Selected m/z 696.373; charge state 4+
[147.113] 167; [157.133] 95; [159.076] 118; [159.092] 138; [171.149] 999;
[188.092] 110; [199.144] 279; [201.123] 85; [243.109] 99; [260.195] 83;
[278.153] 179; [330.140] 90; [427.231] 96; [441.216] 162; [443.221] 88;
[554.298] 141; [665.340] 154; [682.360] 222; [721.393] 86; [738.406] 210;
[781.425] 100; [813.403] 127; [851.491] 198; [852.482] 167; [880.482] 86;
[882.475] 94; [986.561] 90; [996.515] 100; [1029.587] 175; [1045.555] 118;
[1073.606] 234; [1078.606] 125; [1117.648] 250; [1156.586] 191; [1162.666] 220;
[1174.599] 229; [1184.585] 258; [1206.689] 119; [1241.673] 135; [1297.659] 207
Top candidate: VVSAGNLLSHVGHTILGMNTVQLYMK - 90%
Mods: none | Monoisotopic mass: 2781.4670 Da | Intensity explained: 50% | Residues whose order the peaks leave open: S3-I15, G17-M18
Annotation: 147.11 y1, 159.08 int(SA), 171.15 a2, 199.14 b2, 201.12 int(LS), 243.11 int(AGN), 278.15 y2, 330.14 int(SAGN), 441.22 y3, 443.22 int(NTVQ), 554.30 y4, 682.36 y5, 781.43 y6, 882.48 y7, 996.52 y8, 1184.59 y10, 1297.66 y11

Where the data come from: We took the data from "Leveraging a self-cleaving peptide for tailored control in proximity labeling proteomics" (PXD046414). In terms of species, the sample is from Homo sapiens. Enzyme: trypsin. The mass spectrometer was Q Exactive HF. Charge deconvolution was applied to those fragments whose charge was readable.